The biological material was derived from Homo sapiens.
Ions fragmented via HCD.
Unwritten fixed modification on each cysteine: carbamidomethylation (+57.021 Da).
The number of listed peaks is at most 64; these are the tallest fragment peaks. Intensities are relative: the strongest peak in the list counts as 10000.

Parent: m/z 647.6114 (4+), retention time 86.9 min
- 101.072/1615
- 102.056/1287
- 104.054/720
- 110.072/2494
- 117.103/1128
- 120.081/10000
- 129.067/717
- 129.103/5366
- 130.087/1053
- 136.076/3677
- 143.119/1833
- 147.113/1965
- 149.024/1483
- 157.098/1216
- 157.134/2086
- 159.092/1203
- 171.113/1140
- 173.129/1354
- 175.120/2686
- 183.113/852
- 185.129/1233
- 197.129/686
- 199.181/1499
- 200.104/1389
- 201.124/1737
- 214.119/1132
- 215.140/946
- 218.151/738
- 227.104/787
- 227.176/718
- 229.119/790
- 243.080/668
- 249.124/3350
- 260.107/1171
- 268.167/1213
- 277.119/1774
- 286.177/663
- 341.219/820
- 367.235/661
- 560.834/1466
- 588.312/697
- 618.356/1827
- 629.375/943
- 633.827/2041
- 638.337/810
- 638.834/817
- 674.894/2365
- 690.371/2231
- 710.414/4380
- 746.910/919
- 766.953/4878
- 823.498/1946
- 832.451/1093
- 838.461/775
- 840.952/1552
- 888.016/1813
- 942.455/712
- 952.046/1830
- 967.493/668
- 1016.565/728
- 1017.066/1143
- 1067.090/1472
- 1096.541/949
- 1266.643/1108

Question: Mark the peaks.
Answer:
101.072 → imm(Q)
102.056 → imm(E)
110.072 → imm(H)
129.103 → a2
157.098 → b2
175.120 → y1
200.104 → GAA internal
214.119 → b3
560.834 → y9++
674.894 → y11++
710.414 → y12++
766.953 → y13++
823.498 → y14++
888.016 → y15++
942.455 → b10
952.046 → y16++
1016.565 → y17++
1017.066 → y17++ M+1
1067.090 → y18++

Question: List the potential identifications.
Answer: GVGAAVTEQELLALDTIRPEHVLR
Confidence: near certain
Not ruled out: none in contention

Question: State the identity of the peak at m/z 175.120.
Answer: For m/z 175.120, the assignment is y1: the last residue (R), charge 1+.

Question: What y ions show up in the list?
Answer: y1, y9, y11, y12, y13, y14, y15, y16, y17 and y18.

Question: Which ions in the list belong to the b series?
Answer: b2, b3 and b10.

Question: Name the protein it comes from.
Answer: Protein unc-119 homolog B (UNC119B, A6NIH7), residues 52 to 75.